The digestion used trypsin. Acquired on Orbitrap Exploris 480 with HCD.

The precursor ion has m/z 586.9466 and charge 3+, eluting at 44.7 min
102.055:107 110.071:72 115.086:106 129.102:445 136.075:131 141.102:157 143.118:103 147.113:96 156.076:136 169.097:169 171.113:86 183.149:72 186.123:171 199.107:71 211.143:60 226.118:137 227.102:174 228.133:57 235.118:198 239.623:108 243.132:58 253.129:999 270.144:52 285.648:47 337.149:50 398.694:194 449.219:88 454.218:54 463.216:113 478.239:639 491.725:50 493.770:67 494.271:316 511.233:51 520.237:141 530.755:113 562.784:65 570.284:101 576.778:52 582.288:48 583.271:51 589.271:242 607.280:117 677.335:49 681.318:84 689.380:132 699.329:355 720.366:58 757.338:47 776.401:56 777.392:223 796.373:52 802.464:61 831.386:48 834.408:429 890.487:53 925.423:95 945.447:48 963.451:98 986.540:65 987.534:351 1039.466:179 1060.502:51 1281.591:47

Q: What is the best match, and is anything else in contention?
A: {"PATKGDEPEGGLEPQPH": "very strong, 99%"}

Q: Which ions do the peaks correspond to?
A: y1 = 156.076, y2 = 253.129, y4 = 478.239, y4++ = 239.623, y5 = 607.280, y6 = 720.366, y7 = 777.392, y8 = 834.408, y9 = 963.451, y10 = 1060.502, y10++ = 530.755, y16++ = 831.386, b2 = 169.097, b3 = 270.144, b5++ = 228.133, b6 = 570.284, b6++ = 285.648, b7 = 699.329, b8++ = 398.694, b9 = 925.423, b9++ = 463.216, b10++ = 491.725, b11 = 1039.466, b11++ = 520.237, b12++ = 576.778, b13 = 1281.591, y2-H2O = 235.118, y5-H2O = 589.271, y9-H2O = 945.447, b7-H2O = 681.318, b11-H2O++ = 511.233, a2 = 141.102, GL-CO internal = 143.118, GL internal = 171.113, KG internal = 186.123, EP-CO internal = 199.107, PQ internal = 226.118, EP internal = 227.102, LE internal = 243.132, PEGGLE internal = 583.271, imm. E = 102.055, imm. H = 110.071

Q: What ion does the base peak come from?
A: m/z 253.129 represents y2, namely the last 2 residues (PH), charge 1+.

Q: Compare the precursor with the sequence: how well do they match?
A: A theoretical m/z of 586.9480 puts the error at -2.3 ppm.